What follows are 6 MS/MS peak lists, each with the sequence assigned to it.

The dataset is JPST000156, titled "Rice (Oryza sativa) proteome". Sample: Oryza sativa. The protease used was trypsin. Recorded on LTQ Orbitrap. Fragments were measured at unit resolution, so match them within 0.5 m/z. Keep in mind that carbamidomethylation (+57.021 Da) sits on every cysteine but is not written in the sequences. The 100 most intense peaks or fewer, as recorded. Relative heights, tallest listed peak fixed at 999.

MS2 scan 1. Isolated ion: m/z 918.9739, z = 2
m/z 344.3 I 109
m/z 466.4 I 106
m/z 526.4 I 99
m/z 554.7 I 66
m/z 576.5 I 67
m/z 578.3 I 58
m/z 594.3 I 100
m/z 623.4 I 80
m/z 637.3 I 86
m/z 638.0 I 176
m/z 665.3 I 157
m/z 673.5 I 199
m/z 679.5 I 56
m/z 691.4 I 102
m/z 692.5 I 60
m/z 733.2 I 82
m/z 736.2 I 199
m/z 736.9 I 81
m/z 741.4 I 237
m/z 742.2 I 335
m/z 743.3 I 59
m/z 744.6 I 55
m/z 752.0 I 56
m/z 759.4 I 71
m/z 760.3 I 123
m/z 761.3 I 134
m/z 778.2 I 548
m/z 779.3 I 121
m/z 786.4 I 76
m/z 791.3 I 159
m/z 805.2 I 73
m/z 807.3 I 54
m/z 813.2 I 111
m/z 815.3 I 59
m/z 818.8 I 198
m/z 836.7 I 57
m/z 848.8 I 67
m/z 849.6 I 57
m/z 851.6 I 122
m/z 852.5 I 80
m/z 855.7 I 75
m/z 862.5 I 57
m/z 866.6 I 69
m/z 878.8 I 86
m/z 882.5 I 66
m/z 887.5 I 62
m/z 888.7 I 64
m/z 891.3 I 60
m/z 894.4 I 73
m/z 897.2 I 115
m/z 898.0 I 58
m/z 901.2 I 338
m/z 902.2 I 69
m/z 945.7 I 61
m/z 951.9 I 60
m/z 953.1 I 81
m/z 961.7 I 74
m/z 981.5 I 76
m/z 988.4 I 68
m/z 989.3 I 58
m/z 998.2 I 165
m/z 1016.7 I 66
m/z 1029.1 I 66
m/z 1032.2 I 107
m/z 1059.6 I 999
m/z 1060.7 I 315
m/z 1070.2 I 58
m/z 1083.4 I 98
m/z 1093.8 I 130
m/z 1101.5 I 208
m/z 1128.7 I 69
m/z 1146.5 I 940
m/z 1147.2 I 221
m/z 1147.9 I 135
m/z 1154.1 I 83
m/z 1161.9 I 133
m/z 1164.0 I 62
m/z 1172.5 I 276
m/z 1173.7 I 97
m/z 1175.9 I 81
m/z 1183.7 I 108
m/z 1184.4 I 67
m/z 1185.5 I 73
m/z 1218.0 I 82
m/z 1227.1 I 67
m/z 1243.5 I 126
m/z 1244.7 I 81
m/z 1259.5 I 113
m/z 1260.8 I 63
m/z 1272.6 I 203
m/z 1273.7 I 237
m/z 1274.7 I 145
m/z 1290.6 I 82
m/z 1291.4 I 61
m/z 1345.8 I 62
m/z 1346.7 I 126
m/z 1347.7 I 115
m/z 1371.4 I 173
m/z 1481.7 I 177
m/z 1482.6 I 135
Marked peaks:
mz,ion
594.3,y5
665.3,y6
736.2,y7
1059.6,y10
1146.5,y11
1259.5,y12
1346.7,y13
578.3,b5
691.4,b6
778.2,b7
988.4,b9
1101.5,b10
1172.5,b11
1243.5,b12
760.3,b7-H2O
1083.4,b10-H2O
692.5,b6 isotope
779.3,b7 isotope
1060.7,y10 isotope
1173.7,b11 isotope
1347.7,y13 isotope
Proposed sequence: DLDFSLSPLLAAQSMTK
Conf.: 0.99
Runners-up: none in contention
Chemical formula: C81H133N19O27S; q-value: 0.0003; Protein: Os05g0566900 protein (Os05g0566900, B9FLN2)

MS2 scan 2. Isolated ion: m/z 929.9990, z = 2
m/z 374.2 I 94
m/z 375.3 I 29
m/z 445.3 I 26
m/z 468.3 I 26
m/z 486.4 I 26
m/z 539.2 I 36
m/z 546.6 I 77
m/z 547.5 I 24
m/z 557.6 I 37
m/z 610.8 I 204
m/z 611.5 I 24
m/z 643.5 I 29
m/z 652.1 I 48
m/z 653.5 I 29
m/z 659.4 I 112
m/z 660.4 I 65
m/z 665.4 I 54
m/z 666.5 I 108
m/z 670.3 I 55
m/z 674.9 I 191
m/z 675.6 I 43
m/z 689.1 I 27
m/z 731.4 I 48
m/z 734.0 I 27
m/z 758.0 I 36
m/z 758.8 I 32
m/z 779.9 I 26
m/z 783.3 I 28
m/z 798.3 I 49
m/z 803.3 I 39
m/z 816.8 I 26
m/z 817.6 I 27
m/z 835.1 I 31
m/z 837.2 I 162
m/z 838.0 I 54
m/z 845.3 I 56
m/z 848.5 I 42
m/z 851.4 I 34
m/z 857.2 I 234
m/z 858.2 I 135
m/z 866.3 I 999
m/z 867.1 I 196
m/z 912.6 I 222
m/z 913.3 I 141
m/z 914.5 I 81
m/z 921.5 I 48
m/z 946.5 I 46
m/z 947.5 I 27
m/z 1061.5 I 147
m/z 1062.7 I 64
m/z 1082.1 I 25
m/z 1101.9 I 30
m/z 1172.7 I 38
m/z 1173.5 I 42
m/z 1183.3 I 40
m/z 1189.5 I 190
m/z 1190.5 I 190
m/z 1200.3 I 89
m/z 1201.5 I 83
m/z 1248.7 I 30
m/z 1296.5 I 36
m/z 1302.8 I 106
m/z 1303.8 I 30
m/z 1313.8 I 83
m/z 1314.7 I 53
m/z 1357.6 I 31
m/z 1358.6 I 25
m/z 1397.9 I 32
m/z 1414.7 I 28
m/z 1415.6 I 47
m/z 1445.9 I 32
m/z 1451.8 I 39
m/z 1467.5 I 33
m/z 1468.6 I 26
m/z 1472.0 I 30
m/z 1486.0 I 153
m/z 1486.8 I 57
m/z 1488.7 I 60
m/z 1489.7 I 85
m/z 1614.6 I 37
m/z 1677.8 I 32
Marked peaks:
mz,ion
374.2,y3
445.3,y4
659.4,y6
946.5,y9
1061.5,y10
1189.5,y11
1302.8,y12
1488.7,y14
486.4,b5
670.3,b7
798.3,b8
1200.3,b12
1313.8,b13
1414.7,b14
468.3,b5-H2O
539.2,b6-H2O
1296.5,b13-NH3
375.3,y3 isotope
947.5,y9 isotope
1062.7,y10 isotope
1201.5,b12 isotope
1303.8,y12 isotope
1314.7,b13 isotope
Proposed sequence: GLSLDAIQDGMVLTAQVK
Conf.: 0.99
Runners-up: none in contention
Chemical formula: C80H139N21O27S; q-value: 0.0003; Protein: Protein RRP5 homolog (OsJ_23484, B9FW29)

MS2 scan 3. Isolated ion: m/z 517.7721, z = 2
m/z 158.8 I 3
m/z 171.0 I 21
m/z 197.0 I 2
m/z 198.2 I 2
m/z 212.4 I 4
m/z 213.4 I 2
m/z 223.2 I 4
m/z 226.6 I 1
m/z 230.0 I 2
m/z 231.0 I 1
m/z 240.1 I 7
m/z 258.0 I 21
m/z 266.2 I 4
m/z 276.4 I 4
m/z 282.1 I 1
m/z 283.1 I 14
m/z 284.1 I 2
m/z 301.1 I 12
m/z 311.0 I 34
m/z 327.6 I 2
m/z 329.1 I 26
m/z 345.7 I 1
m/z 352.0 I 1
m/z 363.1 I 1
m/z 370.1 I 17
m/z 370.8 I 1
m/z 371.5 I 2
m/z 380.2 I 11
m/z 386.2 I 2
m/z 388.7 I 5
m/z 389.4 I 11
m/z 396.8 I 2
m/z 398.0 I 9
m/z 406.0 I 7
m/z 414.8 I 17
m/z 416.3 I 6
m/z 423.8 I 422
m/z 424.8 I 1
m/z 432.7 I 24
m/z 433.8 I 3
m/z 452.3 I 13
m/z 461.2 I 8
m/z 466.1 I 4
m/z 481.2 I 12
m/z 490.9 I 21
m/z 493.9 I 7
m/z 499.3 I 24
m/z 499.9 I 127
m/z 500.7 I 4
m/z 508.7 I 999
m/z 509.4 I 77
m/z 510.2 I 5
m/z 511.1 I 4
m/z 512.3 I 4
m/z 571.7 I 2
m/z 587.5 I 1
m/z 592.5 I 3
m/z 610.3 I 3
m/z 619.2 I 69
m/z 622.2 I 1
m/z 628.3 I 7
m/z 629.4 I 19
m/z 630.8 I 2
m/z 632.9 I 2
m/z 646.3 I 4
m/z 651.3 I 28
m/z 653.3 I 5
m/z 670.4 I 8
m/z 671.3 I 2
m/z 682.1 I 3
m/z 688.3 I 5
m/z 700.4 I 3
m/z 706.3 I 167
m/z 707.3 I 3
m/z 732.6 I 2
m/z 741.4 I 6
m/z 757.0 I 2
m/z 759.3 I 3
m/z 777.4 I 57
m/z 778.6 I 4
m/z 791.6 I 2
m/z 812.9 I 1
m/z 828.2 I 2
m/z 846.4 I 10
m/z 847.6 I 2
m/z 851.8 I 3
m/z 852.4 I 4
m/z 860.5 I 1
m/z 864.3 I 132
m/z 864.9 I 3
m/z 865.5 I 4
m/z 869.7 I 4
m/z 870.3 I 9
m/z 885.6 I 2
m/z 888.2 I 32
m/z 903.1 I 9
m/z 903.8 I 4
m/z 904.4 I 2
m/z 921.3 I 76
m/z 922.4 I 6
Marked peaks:
mz,ion
619.2,y5
706.3,y6
777.4,y7
864.3,y8
432.7,y8++
921.3,y9
171.0,b2
329.1,b4
423.8,y8-H2O++
311.0,b4-H2O
499.3,b6-H2O
508.7,parent-H2O++
707.3,y6 isotope
922.4,y9 isotope
Proposed sequence: LGSASTELEK
Conf.: 0.99
Runners-up: none in contention
Chemical formula: C43H75N11O18; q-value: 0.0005

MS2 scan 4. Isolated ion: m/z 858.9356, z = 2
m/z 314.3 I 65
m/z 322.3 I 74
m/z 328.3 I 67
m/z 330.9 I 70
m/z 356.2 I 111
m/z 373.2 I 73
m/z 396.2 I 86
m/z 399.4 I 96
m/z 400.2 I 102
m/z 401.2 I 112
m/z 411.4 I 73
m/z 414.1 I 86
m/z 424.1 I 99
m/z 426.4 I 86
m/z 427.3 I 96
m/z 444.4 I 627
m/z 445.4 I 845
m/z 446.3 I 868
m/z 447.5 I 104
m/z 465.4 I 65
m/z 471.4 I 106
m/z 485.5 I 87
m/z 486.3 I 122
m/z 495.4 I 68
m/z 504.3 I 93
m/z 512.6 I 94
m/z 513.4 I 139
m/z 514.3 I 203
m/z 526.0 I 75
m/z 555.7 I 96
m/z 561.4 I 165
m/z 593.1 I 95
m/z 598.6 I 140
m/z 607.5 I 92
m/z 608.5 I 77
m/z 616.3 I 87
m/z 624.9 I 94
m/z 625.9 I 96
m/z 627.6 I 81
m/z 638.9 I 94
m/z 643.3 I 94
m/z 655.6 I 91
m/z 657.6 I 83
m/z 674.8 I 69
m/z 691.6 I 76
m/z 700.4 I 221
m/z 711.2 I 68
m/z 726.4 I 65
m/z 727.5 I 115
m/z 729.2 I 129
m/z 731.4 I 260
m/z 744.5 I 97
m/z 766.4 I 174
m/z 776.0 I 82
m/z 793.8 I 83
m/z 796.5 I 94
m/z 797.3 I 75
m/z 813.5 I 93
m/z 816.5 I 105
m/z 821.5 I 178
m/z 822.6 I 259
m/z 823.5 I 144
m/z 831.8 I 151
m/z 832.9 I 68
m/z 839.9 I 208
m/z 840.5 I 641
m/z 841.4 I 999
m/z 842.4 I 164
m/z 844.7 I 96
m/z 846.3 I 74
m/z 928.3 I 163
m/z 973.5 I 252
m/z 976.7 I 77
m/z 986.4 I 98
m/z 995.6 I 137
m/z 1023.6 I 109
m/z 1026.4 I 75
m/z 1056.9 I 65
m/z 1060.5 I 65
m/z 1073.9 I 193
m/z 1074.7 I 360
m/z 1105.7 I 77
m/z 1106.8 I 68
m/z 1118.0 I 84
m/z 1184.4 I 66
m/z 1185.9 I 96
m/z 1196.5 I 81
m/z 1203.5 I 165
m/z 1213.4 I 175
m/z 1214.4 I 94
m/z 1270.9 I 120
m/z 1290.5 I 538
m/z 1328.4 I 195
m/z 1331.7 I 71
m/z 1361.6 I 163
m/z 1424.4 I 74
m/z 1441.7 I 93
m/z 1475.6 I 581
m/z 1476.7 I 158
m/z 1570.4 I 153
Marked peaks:
mz,ion
504.3,y4
731.4,y6
973.5,y8
1074.7,y9
1203.5,y10
1290.5,y11
1361.6,y12
1475.6,y13
356.2,b3
427.3,b4
514.3,b5
643.3,b6
744.5,b7
986.4,b9
1213.4,b11
1328.4,b12
1441.7,b13
726.4,b7-H2O
1196.5,b11-NH3
328.3,a3
1214.4,b11 isotope
1476.7,y13 isotope
Proposed sequence: LQNASETIENLDIEK
Conf.: 0.99
Runners-up: none in contention
Chemical formula: C72H121N19O29; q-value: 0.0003

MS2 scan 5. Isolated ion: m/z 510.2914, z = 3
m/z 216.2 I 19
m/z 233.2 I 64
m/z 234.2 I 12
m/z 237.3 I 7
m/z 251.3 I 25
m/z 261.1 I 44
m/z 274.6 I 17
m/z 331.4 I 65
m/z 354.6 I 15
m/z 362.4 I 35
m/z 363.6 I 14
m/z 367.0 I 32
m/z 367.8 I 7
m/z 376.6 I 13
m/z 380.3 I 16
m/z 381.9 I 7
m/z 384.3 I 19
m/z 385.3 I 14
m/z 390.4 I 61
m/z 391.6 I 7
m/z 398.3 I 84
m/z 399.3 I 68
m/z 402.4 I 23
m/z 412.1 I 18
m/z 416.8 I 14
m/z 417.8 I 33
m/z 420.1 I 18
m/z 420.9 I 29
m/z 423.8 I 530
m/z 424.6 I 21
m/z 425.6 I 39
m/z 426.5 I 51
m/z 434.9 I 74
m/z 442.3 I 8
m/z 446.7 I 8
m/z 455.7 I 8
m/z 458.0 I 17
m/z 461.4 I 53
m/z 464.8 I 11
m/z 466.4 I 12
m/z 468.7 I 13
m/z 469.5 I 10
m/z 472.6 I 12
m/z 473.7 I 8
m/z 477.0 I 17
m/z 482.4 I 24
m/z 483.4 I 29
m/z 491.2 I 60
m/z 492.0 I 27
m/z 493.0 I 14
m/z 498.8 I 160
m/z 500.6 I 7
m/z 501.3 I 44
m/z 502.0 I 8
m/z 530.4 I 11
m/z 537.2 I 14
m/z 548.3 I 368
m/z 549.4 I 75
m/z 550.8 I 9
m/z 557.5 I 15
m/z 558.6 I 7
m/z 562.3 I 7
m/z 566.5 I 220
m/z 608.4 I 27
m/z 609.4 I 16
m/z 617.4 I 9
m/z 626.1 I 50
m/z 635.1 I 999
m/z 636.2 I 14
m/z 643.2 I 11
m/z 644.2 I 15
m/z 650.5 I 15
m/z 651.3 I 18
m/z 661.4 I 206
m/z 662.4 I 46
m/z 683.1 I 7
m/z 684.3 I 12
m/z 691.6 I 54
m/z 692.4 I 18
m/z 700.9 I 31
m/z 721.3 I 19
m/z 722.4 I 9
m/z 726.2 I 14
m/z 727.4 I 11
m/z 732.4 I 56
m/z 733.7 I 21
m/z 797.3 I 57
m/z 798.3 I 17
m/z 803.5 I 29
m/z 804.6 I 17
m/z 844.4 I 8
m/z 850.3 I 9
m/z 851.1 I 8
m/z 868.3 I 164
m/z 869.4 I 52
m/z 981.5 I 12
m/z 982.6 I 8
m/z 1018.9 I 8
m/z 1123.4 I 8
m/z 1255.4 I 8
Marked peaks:
mz,ion
548.3,y5
661.4,y6
331.4,y6++
732.4,y7
803.5,y8
402.4,y8++
566.5,y11++
635.1,y12++
423.8,y12+++
261.1,b2
398.3,b3
797.3,b7
868.3,b8
434.9,b8++
482.4,b9-H2O++
233.2,a2
549.4,y5 isotope
662.4,y6 isotope
798.3,b7 isotope
804.6,y8 isotope
869.4,b8 isotope
Proposed sequence: FLHLSQAALGESKK
Conf.: 0.99
Runners-up: none in contention
Chemical formula: C69H113N19O20; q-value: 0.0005

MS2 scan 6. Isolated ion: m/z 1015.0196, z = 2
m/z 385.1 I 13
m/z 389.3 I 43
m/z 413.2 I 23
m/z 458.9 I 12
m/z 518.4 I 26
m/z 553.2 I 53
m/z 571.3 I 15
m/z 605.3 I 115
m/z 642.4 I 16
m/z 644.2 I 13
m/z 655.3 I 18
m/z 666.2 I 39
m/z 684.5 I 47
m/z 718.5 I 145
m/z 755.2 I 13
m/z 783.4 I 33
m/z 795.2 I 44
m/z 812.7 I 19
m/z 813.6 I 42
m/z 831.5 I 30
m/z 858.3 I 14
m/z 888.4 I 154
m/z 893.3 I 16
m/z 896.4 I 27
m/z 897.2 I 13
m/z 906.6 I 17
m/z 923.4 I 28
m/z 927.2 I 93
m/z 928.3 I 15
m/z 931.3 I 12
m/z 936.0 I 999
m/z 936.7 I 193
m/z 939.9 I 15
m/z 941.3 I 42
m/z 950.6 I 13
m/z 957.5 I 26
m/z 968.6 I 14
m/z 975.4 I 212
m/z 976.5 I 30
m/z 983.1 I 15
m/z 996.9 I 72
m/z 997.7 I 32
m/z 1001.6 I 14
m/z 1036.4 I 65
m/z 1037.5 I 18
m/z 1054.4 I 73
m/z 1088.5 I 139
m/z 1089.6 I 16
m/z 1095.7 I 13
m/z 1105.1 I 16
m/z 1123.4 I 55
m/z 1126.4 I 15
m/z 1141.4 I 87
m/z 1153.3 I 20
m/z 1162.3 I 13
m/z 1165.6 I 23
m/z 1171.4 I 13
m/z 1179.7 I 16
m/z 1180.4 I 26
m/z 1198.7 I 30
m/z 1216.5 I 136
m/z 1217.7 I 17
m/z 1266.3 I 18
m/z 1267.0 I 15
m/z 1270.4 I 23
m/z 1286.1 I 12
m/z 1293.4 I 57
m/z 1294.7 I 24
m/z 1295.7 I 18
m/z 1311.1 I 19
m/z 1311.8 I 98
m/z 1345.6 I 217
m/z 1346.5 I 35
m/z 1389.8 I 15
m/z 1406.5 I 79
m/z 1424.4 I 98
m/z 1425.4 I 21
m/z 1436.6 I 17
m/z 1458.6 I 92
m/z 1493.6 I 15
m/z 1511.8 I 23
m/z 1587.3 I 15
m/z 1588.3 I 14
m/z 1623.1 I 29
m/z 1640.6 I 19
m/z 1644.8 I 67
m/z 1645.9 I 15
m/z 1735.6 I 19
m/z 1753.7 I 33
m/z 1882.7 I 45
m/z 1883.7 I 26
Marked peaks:
mz,ion
389.3,y3
518.4,y4
605.3,y5
718.5,y6
831.5,y7
888.4,y8
975.4,y9
1088.5,y10
1216.5,y11
1345.6,y12
1458.6,y13
1644.8,y15
936.0,y17++
941.3,b9
1054.4,b10
1141.4,b11
1311.8,b13
1424.4,b14
1511.8,b15
1753.7,b17
1882.7,b18
957.5,y9-H2O
553.2,b6-H2O
666.2,b7-H2O
795.2,b8-H2O
923.4,b9-H2O
1036.4,b10-H2O
1123.4,b11-H2O
1180.4,b12-H2O
1293.4,b13-H2O
1406.5,b14-H2O
976.5,y9 isotope
1089.6,y10 isotope
1217.7,y11 isotope
1346.5,y12 isotope
1425.4,b14 isotope
1645.9,y15 isotope
1883.7,b18 isotope
Proposed sequence: SAPEGEIEQLSGILSELEK
Conf.: 0.99
Runners-up: none in contention
Chemical formula: C87H145N21O34; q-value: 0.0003